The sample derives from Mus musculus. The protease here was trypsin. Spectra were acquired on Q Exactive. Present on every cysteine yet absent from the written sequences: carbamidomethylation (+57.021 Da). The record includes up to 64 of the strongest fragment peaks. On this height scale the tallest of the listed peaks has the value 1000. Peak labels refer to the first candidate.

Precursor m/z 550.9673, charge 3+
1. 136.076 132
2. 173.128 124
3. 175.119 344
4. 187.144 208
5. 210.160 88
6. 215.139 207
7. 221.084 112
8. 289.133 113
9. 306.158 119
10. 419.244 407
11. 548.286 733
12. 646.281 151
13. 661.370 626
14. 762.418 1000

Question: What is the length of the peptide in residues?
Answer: 14 residues.

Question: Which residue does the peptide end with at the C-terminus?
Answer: Arginine, symbol R.

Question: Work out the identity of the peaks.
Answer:
y1 +R 175.119
y2 +M 306.158
y3 +I 419.244
y4 +E 548.286
y5 +L 661.370
y6 +T 762.418
b2 +IT 215.139
y2-NH3 289.133
b6-NH3 646.281
a2 187.144
immonium Y 136.076

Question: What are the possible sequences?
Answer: ITNNYGLLTLEIMR, 99%

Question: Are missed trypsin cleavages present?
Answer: None.

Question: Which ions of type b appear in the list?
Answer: b2.

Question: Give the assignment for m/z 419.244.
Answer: The annotation at m/z 419.244 is y3, which stands for the last 3 residues (IMR), charge 1+.